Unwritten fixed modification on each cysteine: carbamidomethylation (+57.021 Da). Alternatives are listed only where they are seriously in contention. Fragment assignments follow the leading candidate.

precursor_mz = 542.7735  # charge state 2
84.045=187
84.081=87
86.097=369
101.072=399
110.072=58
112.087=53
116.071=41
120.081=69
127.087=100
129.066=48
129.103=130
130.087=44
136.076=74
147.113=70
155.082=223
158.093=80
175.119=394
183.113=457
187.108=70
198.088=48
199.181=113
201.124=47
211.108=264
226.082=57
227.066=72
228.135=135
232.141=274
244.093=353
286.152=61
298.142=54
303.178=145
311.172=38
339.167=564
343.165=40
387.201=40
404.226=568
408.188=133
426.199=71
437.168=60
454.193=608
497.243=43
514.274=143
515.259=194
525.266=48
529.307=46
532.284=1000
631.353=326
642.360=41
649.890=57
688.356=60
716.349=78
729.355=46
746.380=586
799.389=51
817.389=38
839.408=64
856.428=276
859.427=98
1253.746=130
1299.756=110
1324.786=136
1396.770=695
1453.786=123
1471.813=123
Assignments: 532.284: y4, 454.193: b4, 746.380: y6, 404.226: y3, 339.167: b3, 183.113: a2, 101.072: immonium Q, 175.119: y1, 244.093: internal QD, 631.353: y5, 856.428: y7-H2O, 211.108: b2, 515.259: y4-NH3, 84.045: a1, 303.178: y2, 514.274: y4-H2O, 228.135: internal VQ, 158.093: y1-NH3, 426.199: a4, 286.152: y2-NH3, 437.168: b4-NH3, 112.087: immonium R-NH3, 729.355: y6-NH3, 387.201: y3-NH3, 311.172: a3
Call: [Gln->pyro-Glu]-QVQDVQTQR [99%]
Elemental formula: C44H73N15O17
Mass error: +1.4 ppm
Explained intensity: 63%
Bond coverage: 7 of 8
Protein match: EDE1 protein (SMACR_08160, A0A8S8ZCT8)
Location: 553-561
Protein's organism: Sordaria macrospora
Observed mass: 1083.532 Da

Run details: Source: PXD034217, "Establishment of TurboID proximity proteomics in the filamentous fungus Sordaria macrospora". Sample origin: Sordaria macrospora. The sample: material: mycelium; medium: Sordaria Westergaard's medium with 50 nM biotin and 40 mg/L arginine; time: 4 days growth; treatment: biotin boost 10 µM, 30 min; extract: biotin affinity purification (Strep-Tactin). Proteins were proteolysed with trypsin. Data acquired on Q Exactive HF. Charge deconvolution was applied to those fragments whose charge was readable.